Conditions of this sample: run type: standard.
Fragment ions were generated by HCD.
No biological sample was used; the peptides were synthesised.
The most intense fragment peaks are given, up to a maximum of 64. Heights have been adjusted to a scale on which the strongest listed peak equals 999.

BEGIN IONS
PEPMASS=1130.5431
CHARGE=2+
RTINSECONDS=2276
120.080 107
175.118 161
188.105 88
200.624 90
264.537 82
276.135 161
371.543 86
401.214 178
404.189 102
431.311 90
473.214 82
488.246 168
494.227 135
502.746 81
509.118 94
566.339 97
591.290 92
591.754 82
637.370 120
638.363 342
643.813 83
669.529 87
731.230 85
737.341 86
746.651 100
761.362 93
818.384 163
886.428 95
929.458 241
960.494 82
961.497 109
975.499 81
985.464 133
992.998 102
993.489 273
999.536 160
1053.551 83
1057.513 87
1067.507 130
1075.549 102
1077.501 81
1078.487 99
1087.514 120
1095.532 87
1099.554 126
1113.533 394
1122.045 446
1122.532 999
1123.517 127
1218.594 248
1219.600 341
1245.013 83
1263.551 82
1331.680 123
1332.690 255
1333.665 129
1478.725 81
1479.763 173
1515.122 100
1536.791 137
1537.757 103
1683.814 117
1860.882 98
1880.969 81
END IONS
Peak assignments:
| m/z | ion |
|---|---|
| 120.080 | immonium F |
| 175.118 | y1 |
| 276.135 | b2 |
| 401.214 | y3 |
| 404.189 | b3 |
| 473.214 | b4-H2O |
| 488.246 | y4 |
| 761.362 | y6 |
| 818.384 | y7 |
| 929.458 | y8-NH3 |
| 992.998 | y18++ |
| 1057.513 | y9-NH3 |
| 1122.045 | prec-NH3++ |
| 1218.594 | y11 |
| 1219.600 | y11 iso1 |
| 1331.680 | y12 |
| 1478.725 | y13 |
Match: FQQSSFGFLGSQKGC[+57.0215]LSPER (0.99)
Theoretical neutral mass: 2259.0743 Da | Precursor mass error: -1.2 ppm | Explained intensity: 31% | Residues whose order the peaks leave open: F1-Q2, S4-G7, G10-K13, C15-L16, P18-E19